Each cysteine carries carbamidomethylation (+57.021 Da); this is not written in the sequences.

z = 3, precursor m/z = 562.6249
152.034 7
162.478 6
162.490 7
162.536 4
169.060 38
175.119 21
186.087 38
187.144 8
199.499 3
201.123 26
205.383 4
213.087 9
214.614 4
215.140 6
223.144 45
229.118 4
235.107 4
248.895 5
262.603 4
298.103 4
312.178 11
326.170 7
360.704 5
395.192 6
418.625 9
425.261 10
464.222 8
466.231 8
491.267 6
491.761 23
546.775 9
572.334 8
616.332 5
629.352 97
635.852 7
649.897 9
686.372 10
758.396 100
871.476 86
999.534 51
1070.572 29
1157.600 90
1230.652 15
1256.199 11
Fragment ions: y1 +R 175.119, y2 +H 312.178, y3 +L 425.261, y4 +F 572.334, y5 +G 629.352, y6 +E 758.396, y7 +L 871.476, y8 +Q 999.534, y9 +A 1070.572, y10 +S 1157.600, y11++ +L 635.852, y12++ +T 686.372, b2 +GQ 186.087, y8-H2O++ 491.267, y8-NH3++ 491.761, b2-NH3 169.060, b3-NH3 298.103, TL-CO internal 187.144, LS internal 201.123, TL internal 215.140
ID: GQETLSAQLEGFLHR
Confidence in the match: 0.99
Chemical formula: C73H116N22O24
Monoisotopic mass: 1684.8533 Da
Error: -0.2 ppm
Explained intensity: 77%
Backbone bonds with an ion: 13 of 14
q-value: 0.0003
Measured neutral mass: 1684.853 Da
Order taken from the database: G1-Q2

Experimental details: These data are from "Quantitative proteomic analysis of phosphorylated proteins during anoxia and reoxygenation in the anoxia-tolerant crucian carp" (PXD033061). This one is from Carassius carassius. Sample conditions: material: brain; extract: phosphopeptides (TiO2 enrichment). The peptides result from digestion with trypsin. For these measurements the instrument was Q Exactive.